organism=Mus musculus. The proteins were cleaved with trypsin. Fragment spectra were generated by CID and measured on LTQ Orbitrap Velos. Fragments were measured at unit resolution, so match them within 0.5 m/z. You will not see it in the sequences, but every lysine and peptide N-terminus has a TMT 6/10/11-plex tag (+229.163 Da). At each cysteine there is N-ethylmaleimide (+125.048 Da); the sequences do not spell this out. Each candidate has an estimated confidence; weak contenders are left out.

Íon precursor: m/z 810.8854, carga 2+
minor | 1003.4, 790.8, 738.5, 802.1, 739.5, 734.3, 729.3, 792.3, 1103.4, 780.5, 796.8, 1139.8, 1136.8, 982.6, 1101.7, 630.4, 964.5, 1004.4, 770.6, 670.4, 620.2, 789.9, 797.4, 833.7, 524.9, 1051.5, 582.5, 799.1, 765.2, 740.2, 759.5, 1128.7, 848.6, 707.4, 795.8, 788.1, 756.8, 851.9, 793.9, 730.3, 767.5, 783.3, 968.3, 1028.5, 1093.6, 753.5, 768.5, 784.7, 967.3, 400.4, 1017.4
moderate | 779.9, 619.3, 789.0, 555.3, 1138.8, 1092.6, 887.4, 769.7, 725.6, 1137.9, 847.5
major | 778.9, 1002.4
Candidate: NLCSDDTPM[Oxidation]VR
ID confidence: high
Alternative assignments: none
Modifications: oxidation on M9
Error: +4.7 ppm
Intensity explained: 19%
Backbone bonds with an ion: 3 of 10
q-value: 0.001
Taxon: Mus musculus
Marked peaks:
b6 1002.4
y5 619.3
b5 887.4
b6 M+1 1003.4
y6 734.3
b7 1103.4
y5 M+1 620.2